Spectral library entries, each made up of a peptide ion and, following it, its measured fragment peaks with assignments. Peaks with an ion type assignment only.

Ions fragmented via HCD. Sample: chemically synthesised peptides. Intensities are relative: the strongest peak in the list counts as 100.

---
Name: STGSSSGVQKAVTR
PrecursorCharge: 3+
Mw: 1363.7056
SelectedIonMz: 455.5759
mz_values: [161.0923,171.0766,189.0871,228.0980,426.5652,429.7613,446.2723,449.5725,473.2774,516.7939,560.3099,574.3674,579.8151,588.8203,630.3383,639.3444,702.4266]
intensity_values: [10.99,1.76,13.57,2.10,3.05,1.57,1.91,25.73,3.52,8.20,10.05,1.21,4.75,100.00,1.04,4.41,1.23]
label: ["a2","b2-H2O","b2","b3-H2O","y13^3+","y8^2+","y4","parent-H2O^3+","y9^2+","y10^2+","y11^2+","y5","y12-H2O^2+","y12^2+","y13-H2O^2+","y13^2+","y6"]
Certainty: confident, 99%

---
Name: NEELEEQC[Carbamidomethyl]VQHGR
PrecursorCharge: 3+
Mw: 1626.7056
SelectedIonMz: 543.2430
mz_values: [216.0980,226.0825,232.1393,244.0929,356.1095,369.1986,373.1328,378.6815,419.2018,442.7114,469.1914,486.2187,497.2580,498.2277,505.2289,505.5605,507.2334,537.2404,537.5693,562.7491,571.7546,619.2932,619.7937,628.2964,683.8126,692.8178,748.3406,748.8313,757.3390]
intensity_values: [14.30,8.46,1.48,30.45,3.39,1.65,12.39,2.39,1.37,4.67,1.30,4.50,2.27,2.50,2.36,2.39,16.79,12.20,41.24,6.37,39.77,1.30,1.36,56.71,15.40,100.00,1.77,1.58,9.08]
label: ["a2","b2-H2O","y2","b2","b3-NH3","y3","b3","y6^2+","y10^3+","y7^2+","b4-NH3","b4","y4","y8-H2O^2+","y12^3+","y12^3+ M+1","y8^2+","parent-H2O^3+","parent-NH3^3+","y9-H2O^2+","y9^2+","y10-H2O^2+","y10-H2O^2+ M+1","y10^2+","y11-H2O^2+","y11^2+","y12-H2O^2+","y12-NH3^2+","y12^2+"]
Certainty: confident, 99%